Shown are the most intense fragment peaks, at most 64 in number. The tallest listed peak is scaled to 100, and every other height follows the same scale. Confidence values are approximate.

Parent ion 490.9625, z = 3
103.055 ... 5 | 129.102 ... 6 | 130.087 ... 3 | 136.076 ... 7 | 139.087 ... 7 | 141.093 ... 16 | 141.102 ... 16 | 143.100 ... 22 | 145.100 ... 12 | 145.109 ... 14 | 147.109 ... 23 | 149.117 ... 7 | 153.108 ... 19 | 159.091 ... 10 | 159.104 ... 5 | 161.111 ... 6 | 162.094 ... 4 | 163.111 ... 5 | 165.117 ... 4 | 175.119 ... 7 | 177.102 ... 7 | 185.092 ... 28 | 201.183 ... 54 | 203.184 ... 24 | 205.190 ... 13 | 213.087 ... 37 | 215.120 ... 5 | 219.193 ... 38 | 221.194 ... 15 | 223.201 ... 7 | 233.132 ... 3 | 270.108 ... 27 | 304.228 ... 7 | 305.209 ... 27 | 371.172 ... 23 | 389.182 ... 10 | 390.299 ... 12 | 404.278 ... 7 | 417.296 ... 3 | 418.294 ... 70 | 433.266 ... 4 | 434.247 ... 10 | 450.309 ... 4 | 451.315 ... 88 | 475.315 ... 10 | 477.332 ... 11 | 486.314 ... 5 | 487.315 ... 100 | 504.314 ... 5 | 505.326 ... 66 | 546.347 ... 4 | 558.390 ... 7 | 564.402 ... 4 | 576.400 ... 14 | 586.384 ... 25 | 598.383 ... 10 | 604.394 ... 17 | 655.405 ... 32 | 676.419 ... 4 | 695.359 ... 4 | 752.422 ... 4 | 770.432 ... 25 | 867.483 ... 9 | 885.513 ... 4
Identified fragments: 451.315 = y1, 598.383 = y2, 655.405 = y3, 770.432 = y4, 867.483 = y5, 434.247 = y5++, 418.294 = b1, 505.326 = b2, 604.394 = b3, 752.422 = y4-H2O, 487.315 = b2-H2O, 586.384 = b3-H2O, 390.299 = a1, 477.332 = a2, 576.400 = a3, 185.092 = PD-CO internal, 213.087 = PD internal, 270.108 = PDG internal, 305.209 = tag ion
Top candidate: (itraq8)-LSVPDGFK(itraq8) - almost certain, 99%
Modifications: an iTRAQ 8-plex tag on the N-terminus and an iTRAQ 8-plex tag on K8
Elemental formula: C54[13C]14H111N15[15N]2O18
Monoisotopic mass: 1469.8703 Da
Precursor mass error: -3.2 ppm
Share of listed intensity explained: 56%
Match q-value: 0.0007
Species: Homo sapiens
Order taken from the database: none

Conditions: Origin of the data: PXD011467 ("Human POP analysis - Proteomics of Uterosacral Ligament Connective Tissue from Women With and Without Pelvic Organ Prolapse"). The sample analysed here came from Homo sapiens. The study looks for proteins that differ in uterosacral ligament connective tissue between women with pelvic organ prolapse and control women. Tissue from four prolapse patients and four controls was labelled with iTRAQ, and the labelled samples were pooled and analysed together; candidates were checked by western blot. Sample conditions: material: uterosacral ligament connective tissue. Enzyme used for proteolysis: trypsin. These spectra were measured on Q Exactive.